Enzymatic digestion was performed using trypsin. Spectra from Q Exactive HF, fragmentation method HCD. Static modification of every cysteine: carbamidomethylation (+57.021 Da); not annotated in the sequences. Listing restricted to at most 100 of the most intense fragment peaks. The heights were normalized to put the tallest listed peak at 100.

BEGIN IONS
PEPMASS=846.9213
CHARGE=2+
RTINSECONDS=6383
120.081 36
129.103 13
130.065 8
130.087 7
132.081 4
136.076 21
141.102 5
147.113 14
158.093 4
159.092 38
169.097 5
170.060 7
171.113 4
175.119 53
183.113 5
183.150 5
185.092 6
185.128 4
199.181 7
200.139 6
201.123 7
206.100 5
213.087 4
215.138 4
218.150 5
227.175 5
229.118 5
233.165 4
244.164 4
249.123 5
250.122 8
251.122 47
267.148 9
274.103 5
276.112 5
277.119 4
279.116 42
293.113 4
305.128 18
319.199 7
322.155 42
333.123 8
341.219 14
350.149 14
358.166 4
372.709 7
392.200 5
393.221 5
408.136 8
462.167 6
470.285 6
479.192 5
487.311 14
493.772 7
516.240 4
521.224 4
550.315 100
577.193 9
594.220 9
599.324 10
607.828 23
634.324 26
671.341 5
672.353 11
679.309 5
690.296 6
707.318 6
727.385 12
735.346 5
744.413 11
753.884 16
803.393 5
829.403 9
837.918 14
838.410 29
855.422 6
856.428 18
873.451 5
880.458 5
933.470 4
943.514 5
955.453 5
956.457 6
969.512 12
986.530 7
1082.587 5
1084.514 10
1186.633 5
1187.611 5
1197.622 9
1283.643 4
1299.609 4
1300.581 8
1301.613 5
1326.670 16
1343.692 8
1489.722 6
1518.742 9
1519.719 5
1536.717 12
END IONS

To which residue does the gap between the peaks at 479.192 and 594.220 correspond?
The spacing comes out at 115.028. That corresponds to aspartate (D), residue mass 115.027.

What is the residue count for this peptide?
Peptide length = 13 residues.

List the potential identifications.
WYEDLLEQEGVRR, probability 99%

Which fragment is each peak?
175.119 → y1
487.311 → y4
744.413 → y6
372.709 → y6²⁺
873.451 → y7
986.530 → y8
493.772 → y8²⁺
550.315 → y9²⁺
607.828 → y10²⁺
1343.692 → y11
672.353 → y11²⁺
753.884 → y12²⁺
350.149 → b2
479.192 → b3
594.220 → b4
158.093 → y1-NH3
470.285 → y4-NH3
599.324 → y5-NH3
727.385 → y6-NH3
856.428 → y7-NH3
969.512 → y8-NH3
1082.587 → y9-NH3
1197.622 → y10-NH3
1326.670 → y11-NH3
1489.722 → y12-NH3
322.155 → a2
837.918 → precursor-H2O²⁺
838.410 → precursor-NH3²⁺
199.181 → internal-LL-CO
201.123 → internal-DL-CO
227.175 → internal-LL
229.118 → internal-DL
293.113 → internal-YE
521.224 → internal-YEDL
136.076 → Y immonium
159.092 → W immonium